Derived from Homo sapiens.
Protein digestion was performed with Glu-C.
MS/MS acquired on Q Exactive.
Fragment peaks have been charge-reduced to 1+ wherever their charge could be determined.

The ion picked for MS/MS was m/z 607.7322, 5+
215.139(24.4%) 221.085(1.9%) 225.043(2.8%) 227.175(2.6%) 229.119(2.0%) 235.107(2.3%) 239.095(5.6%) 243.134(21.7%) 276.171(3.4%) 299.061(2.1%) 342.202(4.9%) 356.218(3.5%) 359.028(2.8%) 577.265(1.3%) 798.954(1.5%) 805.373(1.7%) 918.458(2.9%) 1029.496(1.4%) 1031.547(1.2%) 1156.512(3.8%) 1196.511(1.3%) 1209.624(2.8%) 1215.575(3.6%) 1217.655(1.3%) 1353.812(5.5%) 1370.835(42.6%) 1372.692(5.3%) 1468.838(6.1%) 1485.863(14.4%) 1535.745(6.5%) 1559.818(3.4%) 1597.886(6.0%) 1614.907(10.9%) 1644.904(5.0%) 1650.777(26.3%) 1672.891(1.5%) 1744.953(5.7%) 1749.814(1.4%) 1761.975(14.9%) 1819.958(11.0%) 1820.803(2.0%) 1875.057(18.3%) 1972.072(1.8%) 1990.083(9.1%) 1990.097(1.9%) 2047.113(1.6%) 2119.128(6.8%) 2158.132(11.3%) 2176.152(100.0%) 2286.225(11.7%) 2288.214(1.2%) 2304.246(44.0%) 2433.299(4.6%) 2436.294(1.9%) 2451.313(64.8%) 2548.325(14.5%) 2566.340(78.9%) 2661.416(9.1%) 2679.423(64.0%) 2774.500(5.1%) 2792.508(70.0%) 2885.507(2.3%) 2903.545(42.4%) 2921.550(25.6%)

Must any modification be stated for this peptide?
None to report.

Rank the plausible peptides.
IELLDFKGEDLFEDGGIIRRTKRKGE 99%

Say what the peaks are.
a2 215.139; int. LL 227.175; int. LD 229.119; b2 243.134; int. FK 276.171; int. LLD 342.202; b3 356.218; y14-H2O++ 798.954; y21-NH3++ 1217.655; y12-NH3 1353.812; y12 1370.835; y13-NH3 1468.838; y13 1485.863; y14-NH3 1597.886; y14 1614.907; y15-NH3 1744.953; y15 1761.975; y16 1875.057; y17-H2O 1972.072; y17 1990.083; y18 2119.128; y19-H2O 2158.132; y19 2176.152; y20-H2O 2286.225; y20 2304.246; y21-H2O 2433.299; y21 2451.313; y22-H2O 2548.325; y22 2566.340; y23-H2O 2661.416; y23 2679.423; y24-H2O 2774.500; y24 2792.508; y25-H2O 2903.545; y25 2921.550

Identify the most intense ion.
The peak at m/z 2176.152 is y19: the last 19 residues (GEDLFEDGGIIRRTKRKGE), charge 1+.

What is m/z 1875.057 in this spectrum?
The identity of the m/z 1875.057 peak is y16: the last 16 residues (LFEDGGIIRRTKRKGE), charge 1+.

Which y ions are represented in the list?
y12, y13, y14, y15, y16, y17, y18, y19, y20, y21, y22, y23, y24 and y25.

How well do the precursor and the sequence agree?
Error 0.0 ppm vs. calculated m/z 607.7322.